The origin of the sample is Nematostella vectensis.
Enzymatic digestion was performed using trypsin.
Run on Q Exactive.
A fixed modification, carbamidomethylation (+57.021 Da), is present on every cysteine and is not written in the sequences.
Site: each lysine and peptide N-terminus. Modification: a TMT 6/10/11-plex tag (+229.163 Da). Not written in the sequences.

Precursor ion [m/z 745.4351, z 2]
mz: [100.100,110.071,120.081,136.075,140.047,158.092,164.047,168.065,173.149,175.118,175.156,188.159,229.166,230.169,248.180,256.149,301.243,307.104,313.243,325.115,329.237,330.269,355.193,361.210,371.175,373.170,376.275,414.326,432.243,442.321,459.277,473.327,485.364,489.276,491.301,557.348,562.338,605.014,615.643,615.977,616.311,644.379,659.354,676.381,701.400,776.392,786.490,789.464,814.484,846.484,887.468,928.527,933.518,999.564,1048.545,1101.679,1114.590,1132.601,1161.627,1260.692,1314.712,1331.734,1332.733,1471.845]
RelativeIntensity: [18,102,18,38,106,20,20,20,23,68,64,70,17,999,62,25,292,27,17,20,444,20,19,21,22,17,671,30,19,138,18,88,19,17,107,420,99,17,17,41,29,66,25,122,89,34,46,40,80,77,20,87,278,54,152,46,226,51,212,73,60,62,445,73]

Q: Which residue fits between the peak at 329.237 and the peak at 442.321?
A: gap=113.084; residue=leucine or isoleucine (L/I); residue mass=113.084

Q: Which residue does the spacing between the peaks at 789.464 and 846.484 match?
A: Observed 57.020, residue mass 57.021, matched to glycine (G).

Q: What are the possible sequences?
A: {"VIDSGLNADK": "secure"}

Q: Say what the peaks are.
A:
* 230.169 = cleaved tag
* 301.243 = a1
* 329.237 = b1
* 373.170 = int. IDSG
* 376.275 = y1
* 414.326 = a2
* 442.321 = b2
* 491.301 = y2
* 557.348 = b3
* 562.338 = y3
* 644.379 = b4
* 659.354 = y4-NH3
* 676.381 = y4
* 701.400 = b5
* 786.490 = a6
* 789.464 = y5
* 814.484 = b6
* 846.484 = y6
* 928.527 = b7
* 933.518 = y7
* 999.564 = b8
* 1048.545 = y8
* 1114.590 = b9
* 1161.627 = y9

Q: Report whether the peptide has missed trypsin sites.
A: None were missed.

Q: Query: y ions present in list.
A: y1, y2, y3, y4, y5, y6, y7, y8 and y9.